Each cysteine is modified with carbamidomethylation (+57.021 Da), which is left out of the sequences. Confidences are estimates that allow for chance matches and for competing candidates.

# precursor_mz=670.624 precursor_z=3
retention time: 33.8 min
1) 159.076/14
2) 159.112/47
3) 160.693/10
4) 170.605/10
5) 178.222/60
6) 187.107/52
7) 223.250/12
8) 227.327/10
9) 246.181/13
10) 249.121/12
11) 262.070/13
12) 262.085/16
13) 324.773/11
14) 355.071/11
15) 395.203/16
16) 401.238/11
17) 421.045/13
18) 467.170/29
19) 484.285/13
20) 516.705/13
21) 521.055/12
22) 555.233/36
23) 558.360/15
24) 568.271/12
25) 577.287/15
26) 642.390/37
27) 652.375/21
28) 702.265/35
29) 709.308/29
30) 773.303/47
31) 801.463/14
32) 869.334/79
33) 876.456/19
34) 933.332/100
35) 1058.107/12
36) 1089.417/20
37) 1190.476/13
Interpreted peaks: {"395.203": "y3", "555.233": "y4", "702.265": "y5", "773.303": "y6", "933.332": "y7", "467.170": "y7^2", "516.705": "y8^2", "1089.417": "y9", "1190.476": "y10", "187.107": "b2", "401.238": "b4", "709.308": "y6-CH4SO", "869.334": "y7-CH4SO", "159.112": "a2", "159.076": "internal SA", "262.085": "internal TC"}
Likeliest peptide: SVLTCTSATGVCAM(+15.99)CYGR
ID confidence: very strong, 99%
Modified residues: oxidation on M14
Elemental formula: C79H132N24O29S4
Calculated mass: 2008.8475 Da
Bond coverage: 10 of 17
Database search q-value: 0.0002
Protein match: DNA-directed RNA polymerase subunit beta' (rpoC, A0QS66)
Position in protein: 963-980

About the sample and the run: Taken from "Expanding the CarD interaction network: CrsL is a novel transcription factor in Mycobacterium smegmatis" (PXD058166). Species: Mycolicibacterium smegmatis. Experimental condition: material: cells; genotype: CarD-FLAG; treatment: anhydrotetracycline induction; dose: 1 ng/mL anhydrotetracycline; time: exponential phase (6 h); medium: Middlebrook 7H9 with 0.2% glycerol and 0.05% Tween 80; extract: anti-FLAG immunoprecipitation eluate. The digestion used trypsin. Instrument: Orbitrap Fusion Lumos, HCD.